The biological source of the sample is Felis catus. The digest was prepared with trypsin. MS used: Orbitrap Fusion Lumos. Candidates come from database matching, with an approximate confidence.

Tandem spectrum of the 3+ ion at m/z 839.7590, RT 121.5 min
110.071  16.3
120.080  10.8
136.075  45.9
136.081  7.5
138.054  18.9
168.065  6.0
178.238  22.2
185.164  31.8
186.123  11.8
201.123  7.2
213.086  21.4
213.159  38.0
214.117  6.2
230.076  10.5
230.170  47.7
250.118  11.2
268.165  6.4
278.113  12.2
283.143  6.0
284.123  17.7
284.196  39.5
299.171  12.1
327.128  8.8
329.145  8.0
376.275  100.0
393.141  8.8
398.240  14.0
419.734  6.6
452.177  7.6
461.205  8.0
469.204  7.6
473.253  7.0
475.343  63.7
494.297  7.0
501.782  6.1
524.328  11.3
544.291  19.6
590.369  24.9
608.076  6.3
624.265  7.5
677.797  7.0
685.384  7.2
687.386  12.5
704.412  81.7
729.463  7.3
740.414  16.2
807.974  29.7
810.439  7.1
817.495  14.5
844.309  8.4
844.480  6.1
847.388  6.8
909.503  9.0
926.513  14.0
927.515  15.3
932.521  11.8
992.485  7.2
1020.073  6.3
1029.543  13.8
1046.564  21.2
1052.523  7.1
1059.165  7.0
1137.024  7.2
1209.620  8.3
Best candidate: VIAINVDDPDAANYNDINDVK(+229.16), almost certain
Modified residues: a TMT 6/10/11-plex tag on K21
Monoisotopic mass: 2516.2598 Da
Precursor error: -1.8 ppm
Intensity explained: 67%
Bonds covered: 11 of 20
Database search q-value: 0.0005
Protein's organism: Felis catus
Stretches of unproven order: V1-I2, I4-D10, A11-N13
Annotated peaks:
136.075,imm Y
185.164,a2
186.123,int(NV-CO)
213.086,int(DP)
213.159,b2
214.117,int(NV)
230.076,int(ND)
230.170,cleaved tag
250.118,int(NY-CO)
278.113,int(NY)
284.123,int(PDA)
284.196,b3
299.171,int(AIN)
329.145,int(NVD)
376.275,y1
393.141,int(YND)
398.240,int(AINV)
469.204,int(PDAAN)
475.343,y2
494.297,b5-NH3
590.369,y3
687.386,y4-NH3
704.412,y4
817.495,y5
932.521,y6
1029.543,y7-NH3
1046.564,y7
1052.523,b10
1209.620,y8